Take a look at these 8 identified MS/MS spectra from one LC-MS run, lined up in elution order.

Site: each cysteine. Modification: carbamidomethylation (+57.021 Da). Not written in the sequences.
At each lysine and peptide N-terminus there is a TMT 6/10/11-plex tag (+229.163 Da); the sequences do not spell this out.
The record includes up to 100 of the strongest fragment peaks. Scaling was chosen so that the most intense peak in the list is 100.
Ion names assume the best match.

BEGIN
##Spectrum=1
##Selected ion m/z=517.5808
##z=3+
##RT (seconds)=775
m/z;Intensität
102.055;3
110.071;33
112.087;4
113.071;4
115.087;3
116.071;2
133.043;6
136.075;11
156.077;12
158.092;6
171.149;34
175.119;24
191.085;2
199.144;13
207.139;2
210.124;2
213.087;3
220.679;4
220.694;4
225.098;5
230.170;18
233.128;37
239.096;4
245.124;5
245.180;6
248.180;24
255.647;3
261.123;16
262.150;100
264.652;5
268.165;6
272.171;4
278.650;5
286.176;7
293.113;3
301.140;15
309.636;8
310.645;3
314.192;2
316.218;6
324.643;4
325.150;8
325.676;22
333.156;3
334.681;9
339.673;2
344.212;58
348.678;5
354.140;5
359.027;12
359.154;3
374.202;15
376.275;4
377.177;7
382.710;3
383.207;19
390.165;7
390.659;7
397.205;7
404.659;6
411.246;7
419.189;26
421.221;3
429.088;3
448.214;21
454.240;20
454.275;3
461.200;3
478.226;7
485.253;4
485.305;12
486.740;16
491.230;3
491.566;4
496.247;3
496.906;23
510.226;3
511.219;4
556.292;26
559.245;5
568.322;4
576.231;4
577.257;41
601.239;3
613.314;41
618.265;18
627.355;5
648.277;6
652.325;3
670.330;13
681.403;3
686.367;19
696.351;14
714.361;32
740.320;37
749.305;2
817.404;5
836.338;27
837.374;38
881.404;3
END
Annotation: y1 at 175.119, y2 at 262.150, y3 at 377.177, y4 at 448.214, y5 at 577.257, y6 at 740.320, y7 at 837.374, y7++ at 419.189, b1 at 344.212, b3 at 556.292, b4 at 613.314, b5 at 714.361, y1-NH3 at 158.092, y2-NH3 at 245.124, y5-H2O at 559.245, y8-NH3++ at 461.200, b5-H2O at 696.351, a1 at 316.218, a5 at 686.367, internal PD at 213.087, internal PY-CO at 233.128, internal PY at 261.123, internal YE at 293.113, internal PYE at 390.165, internal PYEAD at 576.231, Imm-E at 102.055, Imm-R-NH3 at 112.087, Imm-Y at 136.075, tag ion at 230.170
ID: NPDGTPYEADSR
Est. probability: 0.99
Other contenders: none
PTMs: only the fixed ones; Cleavages seen: 10 of 11; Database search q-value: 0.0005; Measured neutral mass: 1549.721 Da

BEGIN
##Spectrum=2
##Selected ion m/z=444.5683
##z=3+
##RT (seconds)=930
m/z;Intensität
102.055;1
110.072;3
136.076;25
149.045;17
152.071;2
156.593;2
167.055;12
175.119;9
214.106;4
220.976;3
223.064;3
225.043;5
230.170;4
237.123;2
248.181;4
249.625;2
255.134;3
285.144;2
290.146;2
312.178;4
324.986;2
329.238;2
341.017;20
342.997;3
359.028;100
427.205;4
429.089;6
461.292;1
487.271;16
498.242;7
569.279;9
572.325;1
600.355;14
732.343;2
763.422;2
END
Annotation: y1 at 175.119, y2 at 290.146, y3 at 427.205, y3++ at 214.106, y4 at 498.242, y4++ at 249.625, y5 at 569.279, y5++ at 285.144, y6 at 732.343, b3 at 487.271, b4 at 600.355, b5 at 763.422, Imm-H at 110.072, Imm-Y at 136.076, tag ion at 230.170
ID: AADLYAAHDR
Est. probability: 0.99
Other contenders: none
PTMs: only the fixed ones; Cleavages seen: 7 of 9; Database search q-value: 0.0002; Measured neutral mass: 1330.683 Da

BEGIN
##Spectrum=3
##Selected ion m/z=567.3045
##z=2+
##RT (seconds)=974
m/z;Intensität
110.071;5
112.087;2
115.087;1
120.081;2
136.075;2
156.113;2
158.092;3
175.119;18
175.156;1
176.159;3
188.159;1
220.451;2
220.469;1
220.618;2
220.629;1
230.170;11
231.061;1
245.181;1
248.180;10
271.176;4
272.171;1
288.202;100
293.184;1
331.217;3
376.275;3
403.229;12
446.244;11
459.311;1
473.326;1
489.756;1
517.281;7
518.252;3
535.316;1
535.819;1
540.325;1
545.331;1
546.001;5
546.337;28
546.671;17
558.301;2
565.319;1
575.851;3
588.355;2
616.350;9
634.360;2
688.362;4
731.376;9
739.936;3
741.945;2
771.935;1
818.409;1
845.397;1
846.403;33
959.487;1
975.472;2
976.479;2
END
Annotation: y1 at 175.119, y2 at 288.202, y3 at 403.229, y4 at 518.252, y6 at 688.362, b1 at 331.217, b2 at 446.244, b3 at 517.281, b4 at 616.350, b5 at 731.376, b6 at 846.403, b7 at 959.487, y1-NH3 at 158.092, y2-NH3 at 271.176, a4 at 588.355, a6 at 818.409, parent-H2O++ at 558.301, internal DD at 231.061, Imm-R-NH3 at 112.087, tag ion at 230.170
ID: TDAVDDLR
Est. probability: 0.99
Other contenders: none
PTMs: only the fixed ones; Cleavages seen: 7 of 7; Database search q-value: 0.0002; Measured neutral mass: 1132.594 Da

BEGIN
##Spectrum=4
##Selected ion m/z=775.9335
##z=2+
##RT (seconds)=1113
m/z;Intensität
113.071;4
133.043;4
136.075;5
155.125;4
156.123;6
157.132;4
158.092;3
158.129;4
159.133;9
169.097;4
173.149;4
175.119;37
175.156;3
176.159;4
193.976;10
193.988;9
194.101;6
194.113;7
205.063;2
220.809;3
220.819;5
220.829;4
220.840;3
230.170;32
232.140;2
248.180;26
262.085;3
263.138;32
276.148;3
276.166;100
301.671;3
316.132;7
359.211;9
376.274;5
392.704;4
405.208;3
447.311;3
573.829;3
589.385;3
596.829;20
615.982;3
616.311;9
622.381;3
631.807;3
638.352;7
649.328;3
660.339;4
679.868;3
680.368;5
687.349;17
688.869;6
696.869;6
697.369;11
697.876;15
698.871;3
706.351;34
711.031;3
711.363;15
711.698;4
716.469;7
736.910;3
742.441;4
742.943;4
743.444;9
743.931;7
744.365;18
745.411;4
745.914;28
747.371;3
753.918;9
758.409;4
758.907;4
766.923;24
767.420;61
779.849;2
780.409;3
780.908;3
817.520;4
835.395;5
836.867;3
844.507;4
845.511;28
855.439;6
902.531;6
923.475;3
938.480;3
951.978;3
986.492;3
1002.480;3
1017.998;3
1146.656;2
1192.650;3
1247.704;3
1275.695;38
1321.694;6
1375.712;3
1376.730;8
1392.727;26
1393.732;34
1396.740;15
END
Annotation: y1 at 175.119, y2 at 276.166, y3 at 405.208, y5 at 649.328, y6 at 706.351, y7 at 835.395, y8 at 1192.650, y8++ at 596.829, b1 at 359.211, b2 at 716.469, b3 at 845.511, b4 at 902.531, b6 at 1146.656, b6++ at 573.829, b7 at 1275.695, b7++ at 638.352, b8 at 1376.730, b8++ at 688.869, y1-NH3 at 158.092, b8-H2O++ at 679.868, b8-NH3++ at 680.368, a3 at 817.520, a7 at 1247.704, parent-H2O++ at 766.923, parent-NH3++ at 767.420, tag ion at 230.170
ID: EKEGPFETR
Est. probability: 0.99
Other contenders: none
PTMs: only the fixed ones; Cleavages seen: 7 of 8; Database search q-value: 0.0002; Measured neutral mass: 1549.852 Da

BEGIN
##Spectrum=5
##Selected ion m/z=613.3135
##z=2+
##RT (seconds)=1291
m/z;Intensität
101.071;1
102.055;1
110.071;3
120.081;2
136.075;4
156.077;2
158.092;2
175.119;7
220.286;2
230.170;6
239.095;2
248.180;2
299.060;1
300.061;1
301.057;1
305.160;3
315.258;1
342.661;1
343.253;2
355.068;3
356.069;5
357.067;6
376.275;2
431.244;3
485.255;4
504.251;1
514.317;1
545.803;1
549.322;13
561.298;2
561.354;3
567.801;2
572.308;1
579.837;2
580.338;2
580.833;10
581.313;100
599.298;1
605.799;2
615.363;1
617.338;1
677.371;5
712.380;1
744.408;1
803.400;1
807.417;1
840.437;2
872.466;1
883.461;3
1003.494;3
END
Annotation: y1 at 175.119, y5 at 677.371, y1-NH3 at 158.092, y2-NH3 at 305.160, b3-CH4SO at 485.255, b4-CH4SO at 599.298, b5-CH4SO at 712.380, b6-CH4SO at 840.437, parent-CH4SO++ at 581.313, Imm-Q at 101.071, Imm-F at 120.081, tag ion at 230.170
ID: GM[Oxidation]DNLQFR
Est. probability: 0.90
Other contenders: none
PTMs: oxidation on M2; Cleavages seen: 2 of 7; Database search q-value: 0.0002; Measured neutral mass: 1224.612 Da

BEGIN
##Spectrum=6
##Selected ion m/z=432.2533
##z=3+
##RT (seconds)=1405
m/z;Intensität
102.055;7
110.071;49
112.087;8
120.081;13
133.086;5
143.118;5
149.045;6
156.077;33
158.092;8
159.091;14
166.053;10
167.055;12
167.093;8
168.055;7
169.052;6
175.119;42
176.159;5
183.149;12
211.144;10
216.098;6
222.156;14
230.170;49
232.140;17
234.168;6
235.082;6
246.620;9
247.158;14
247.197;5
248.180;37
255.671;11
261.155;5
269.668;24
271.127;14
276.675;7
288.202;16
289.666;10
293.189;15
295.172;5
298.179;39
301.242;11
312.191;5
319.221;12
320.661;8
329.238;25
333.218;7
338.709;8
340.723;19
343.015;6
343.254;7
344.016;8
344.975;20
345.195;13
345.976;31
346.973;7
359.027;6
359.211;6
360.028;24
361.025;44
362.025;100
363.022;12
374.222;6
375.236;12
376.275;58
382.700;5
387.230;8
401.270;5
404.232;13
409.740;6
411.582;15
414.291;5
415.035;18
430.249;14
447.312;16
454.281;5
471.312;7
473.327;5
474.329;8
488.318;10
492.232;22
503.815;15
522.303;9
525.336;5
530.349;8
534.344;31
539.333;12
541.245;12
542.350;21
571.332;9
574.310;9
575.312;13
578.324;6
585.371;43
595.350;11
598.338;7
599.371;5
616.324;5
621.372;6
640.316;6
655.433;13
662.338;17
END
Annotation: y1 at 376.275, y2 at 447.312, y3 at 534.344, b1 at 345.195, b2 at 492.232, b4 at 662.338, b4-CH4SO at 598.338, tag ion at 230.170
ID: DM[Oxidation]LGVSAK
Est. probability: 0.90
Other contenders: none
PTMs: oxidation on M2; Cleavages seen: 6 of 7; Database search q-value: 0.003; Measured neutral mass: 1293.738 Da

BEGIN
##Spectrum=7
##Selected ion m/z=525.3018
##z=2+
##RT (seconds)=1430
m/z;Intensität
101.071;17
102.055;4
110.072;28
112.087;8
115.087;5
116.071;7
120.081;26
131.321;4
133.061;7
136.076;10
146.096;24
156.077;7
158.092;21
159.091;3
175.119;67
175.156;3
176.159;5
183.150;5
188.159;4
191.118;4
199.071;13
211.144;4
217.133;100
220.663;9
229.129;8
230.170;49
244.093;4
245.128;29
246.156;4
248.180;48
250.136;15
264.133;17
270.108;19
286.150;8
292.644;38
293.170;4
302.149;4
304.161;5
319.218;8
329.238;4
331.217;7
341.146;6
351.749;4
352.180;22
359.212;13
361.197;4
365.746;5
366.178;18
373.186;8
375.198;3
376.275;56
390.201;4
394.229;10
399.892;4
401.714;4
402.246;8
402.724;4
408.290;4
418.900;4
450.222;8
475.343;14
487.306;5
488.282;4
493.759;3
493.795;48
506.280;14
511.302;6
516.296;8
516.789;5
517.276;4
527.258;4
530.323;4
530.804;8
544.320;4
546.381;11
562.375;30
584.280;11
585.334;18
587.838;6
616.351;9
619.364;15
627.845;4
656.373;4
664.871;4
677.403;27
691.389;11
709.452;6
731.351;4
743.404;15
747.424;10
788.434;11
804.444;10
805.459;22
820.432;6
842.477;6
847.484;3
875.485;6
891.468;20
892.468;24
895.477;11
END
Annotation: y1 at 175.119, y2 at 246.156, y5 at 544.320, y6 at 691.389, b1 at 359.212, b2 at 506.280, b3 at 619.364, b4 at 747.424, b5 at 804.444, b6 at 875.485, y1-NH3 at 158.092, y2-NH3 at 229.129, y3-NH3 at 286.150, a1 at 331.217, a6 at 847.484, parent-H2O++ at 516.296, parent-NH3++ at 516.789, Imm-Q at 101.071, Imm-E at 102.055, Imm-R-NH3 at 112.087, Imm-F at 120.081, tag ion at 230.170
ID: EFLQGAR
Est. probability: 0.99
Other contenders: none
PTMs: only the fixed ones; Cleavages seen: 6 of 6; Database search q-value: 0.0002; Measured neutral mass: 1048.589 Da

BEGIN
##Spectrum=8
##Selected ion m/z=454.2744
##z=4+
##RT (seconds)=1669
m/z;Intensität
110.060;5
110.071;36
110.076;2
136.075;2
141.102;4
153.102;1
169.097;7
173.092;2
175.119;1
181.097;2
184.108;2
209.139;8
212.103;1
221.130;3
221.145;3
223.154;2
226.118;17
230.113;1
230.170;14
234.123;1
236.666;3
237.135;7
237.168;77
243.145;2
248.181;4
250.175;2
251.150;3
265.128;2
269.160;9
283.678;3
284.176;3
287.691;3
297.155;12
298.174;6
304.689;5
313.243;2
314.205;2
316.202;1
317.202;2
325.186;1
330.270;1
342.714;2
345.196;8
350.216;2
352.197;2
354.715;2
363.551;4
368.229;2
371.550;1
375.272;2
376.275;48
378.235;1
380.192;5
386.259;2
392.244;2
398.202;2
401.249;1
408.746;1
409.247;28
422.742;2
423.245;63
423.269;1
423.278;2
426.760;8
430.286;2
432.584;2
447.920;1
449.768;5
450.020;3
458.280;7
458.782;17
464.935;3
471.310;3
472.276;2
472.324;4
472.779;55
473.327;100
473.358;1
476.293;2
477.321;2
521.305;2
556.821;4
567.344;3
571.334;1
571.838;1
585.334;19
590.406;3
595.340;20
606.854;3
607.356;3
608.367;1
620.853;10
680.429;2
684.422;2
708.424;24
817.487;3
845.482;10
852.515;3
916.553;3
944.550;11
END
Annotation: y1 at 376.275, y2 at 473.327, y2++ at 237.168, y3++ at 287.691, b1 at 345.196, b2 at 458.280, b3 at 595.340, b3++ at 298.174, b4 at 708.424, b4++ at 354.715, b5 at 845.482, b5++ at 423.245, b6 at 944.550, b6++ at 472.779, b7++ at 521.305, b8++ at 556.821, b8+++ at 371.550, b9++ at 585.334, b10++ at 620.853, b11+++ at 447.920, y4-H2O++ at 314.205, y5-H2O at 684.422, y5-H2O++ at 342.714, y6-H2O++ at 378.235, y7-H2O at 852.515, y7-H2O++ at 426.760, y8-H2O++ at 476.293, a1 at 317.202, a2 at 430.286, a3 at 567.344, a4 at 680.429, a5 at 817.487, a6 at 916.553, parent-H2O++++ at 449.768, parent-NH3++++ at 450.020, internal PA-CO at 141.102, internal PA at 169.097, internal AT at 173.092, internal HV-CO at 209.139, internal GAT-H2O at 212.103, internal IH-CO at 223.154, internal PAG at 226.118, internal GAT at 230.113, internal HV at 237.135, internal IH at 251.150, internal PAGA at 297.155, internal VPAG at 325.186, internal IHV at 350.216, internal PAGAT at 398.202, Imm-H at 110.071, tag ion at 230.170
ID: DIHIHVPAGATPK
Est. probability: 0.99
Other contenders: none
PTMs: only the fixed ones; Cleavages seen: 12 of 12; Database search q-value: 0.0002; Measured neutral mass: 1813.068 Da

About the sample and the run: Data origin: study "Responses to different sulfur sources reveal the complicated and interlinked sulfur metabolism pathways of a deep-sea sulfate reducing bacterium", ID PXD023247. The sample derives from Oceanidesulfovibrio marinus. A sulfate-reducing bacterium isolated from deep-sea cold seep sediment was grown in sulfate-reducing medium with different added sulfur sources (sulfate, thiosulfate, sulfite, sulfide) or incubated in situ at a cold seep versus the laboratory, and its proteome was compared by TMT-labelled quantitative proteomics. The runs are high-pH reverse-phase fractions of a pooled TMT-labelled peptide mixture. Conditions of this sample: run type: fraction series; strain: CS1; material: cells. For digestion, trypsin was used. Fragmentation was carried out by HCD, with Q Exactive Plus as the instrument.